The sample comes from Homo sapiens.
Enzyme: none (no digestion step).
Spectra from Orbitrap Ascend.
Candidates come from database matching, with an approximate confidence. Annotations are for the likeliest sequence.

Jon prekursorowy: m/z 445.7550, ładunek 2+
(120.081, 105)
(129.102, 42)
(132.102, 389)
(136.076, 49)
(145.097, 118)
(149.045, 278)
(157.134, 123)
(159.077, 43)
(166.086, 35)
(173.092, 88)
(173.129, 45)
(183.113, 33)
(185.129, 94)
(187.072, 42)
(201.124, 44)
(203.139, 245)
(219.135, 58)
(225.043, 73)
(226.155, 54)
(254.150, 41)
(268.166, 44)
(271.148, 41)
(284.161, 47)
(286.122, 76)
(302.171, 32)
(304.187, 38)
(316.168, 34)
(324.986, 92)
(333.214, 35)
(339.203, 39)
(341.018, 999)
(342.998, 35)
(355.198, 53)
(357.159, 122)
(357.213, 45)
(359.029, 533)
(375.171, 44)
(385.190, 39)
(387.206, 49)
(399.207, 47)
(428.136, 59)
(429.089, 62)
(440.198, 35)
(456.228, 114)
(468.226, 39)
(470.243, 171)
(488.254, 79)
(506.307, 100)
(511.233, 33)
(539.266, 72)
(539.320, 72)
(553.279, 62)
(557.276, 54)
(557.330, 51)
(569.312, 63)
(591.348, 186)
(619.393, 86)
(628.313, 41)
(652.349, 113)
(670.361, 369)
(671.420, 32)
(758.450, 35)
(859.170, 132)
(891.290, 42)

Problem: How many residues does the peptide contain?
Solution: Its length is 9 residues.

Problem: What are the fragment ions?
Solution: 132.10 (y1+), 203.14 (y2+), 304.19 (y3+), 185.13 (b2+), 316.17 (b3+), 387.21 (b4+), 488.25 (b5+), 557.33 (y6-H2O+), 470.24 (b5-H2O+), 569.31 (b6-H2O+), 670.36 (b7-H2O+), 157.13 (a2+), 284.16 (int. TVT-H2O), 302.17 (int. TVT), 375.17 (int. AMAT)

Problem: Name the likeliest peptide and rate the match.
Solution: IAMATVTAL
Chance of being right: 99%
Also possible: none close